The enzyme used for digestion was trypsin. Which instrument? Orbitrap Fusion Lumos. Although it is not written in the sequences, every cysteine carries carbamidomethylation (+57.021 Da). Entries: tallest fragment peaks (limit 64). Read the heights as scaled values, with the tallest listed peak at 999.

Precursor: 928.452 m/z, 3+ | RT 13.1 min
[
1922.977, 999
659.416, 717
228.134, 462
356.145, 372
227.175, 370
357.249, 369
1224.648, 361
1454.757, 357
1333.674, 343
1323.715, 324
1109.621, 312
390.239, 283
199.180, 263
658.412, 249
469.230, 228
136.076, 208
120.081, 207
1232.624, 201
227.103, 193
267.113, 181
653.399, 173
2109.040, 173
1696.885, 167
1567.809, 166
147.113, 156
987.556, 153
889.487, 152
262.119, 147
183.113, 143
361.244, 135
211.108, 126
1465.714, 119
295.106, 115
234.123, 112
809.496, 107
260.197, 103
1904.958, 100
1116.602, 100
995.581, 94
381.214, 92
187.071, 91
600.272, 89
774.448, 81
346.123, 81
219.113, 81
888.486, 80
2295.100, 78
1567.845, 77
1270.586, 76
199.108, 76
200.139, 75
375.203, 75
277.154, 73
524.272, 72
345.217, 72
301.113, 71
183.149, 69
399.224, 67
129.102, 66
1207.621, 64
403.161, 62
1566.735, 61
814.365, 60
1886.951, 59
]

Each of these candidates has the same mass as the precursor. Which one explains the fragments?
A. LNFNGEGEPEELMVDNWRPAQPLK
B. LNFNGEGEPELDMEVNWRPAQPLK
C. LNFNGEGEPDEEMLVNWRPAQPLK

Choice A (LNFNGEGEPEELMVDNWRPAQPLK).

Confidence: 99%
Explained peaks:
147.11 y1+
260.20 y2+
357.25 y3+
653.40 y6+
809.50 y7+
995.58 y8+
1109.62 y9+
1224.65 y10+
1323.72 y11+
1454.76 y12+
1567.85 y13+
1696.89 y14+
1922.98 y16+
2109.04 y18+
2295.10 y20+
228.13 b2+
375.20 b3+
129.10 y1-H2O+
1207.62 y10-NH3+
1904.96 y16-H2O+
211.11 b2-NH3+
200.14 a2+
187.07 internal-GE
199.11 internal-EP-CO
227.10 internal-EP
234.12 internal-NF-CO
262.12 internal-NF
301.11 internal-NGE
356.15 internal-EPE
469.23 internal-PEEL
600.27 internal-PEELM
120.08 imm(F)